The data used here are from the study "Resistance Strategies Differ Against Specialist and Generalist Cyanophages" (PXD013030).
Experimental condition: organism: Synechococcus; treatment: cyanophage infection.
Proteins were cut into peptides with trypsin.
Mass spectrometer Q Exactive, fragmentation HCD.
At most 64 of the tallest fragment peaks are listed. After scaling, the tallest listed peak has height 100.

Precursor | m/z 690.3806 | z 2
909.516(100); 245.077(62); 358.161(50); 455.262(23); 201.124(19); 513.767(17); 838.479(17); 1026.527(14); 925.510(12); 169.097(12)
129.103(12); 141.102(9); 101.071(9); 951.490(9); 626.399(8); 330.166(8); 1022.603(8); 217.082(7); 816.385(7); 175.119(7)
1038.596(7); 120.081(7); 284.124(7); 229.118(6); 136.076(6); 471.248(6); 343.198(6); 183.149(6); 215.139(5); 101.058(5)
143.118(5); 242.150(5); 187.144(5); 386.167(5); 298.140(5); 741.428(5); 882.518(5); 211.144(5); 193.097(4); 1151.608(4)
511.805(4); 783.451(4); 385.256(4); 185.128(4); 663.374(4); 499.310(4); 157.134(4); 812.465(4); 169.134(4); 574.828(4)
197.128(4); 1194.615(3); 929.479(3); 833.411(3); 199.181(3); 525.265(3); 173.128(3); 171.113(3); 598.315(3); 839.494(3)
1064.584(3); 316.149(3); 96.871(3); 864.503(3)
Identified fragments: 909.516 [y8], 245.077 [b2], 358.161 [b3], 455.262 [y8 2+], 169.097 [int PA], 141.102 [int PA-CO], 101.071 [immonium Q], 626.399 [y5], 330.166 [a3], 1022.603 [y9], 217.082 [a2], 175.119 [y1], 284.124 [int PAD], 471.248 [b4], 183.149 [int IP-CO], 242.150 [int QL], 741.428 [y6], 211.144 [int IP], 511.805 [y9 2+], 385.256 [y3], 812.465 [y7], 525.265 [int PADQL]
Top hit: DEIIPADQLPLR, probability 99%
Modified residues: none
Theoretical neutral mass: 1378.7456 Da
Mass error: +0.7 ppm
Matched intensity: 58%
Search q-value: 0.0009
Observed mass: 1378.747 Da
Stretches of unproven order: D1-E2, Q8-L9, P10-L11
Another precursor seems to contribute: TLQLSPELPLNR (2+), giving 215.139 [b2], 343.198 [b3], 838.479 [y7], 925.510 [y8], 1038.596 [y9]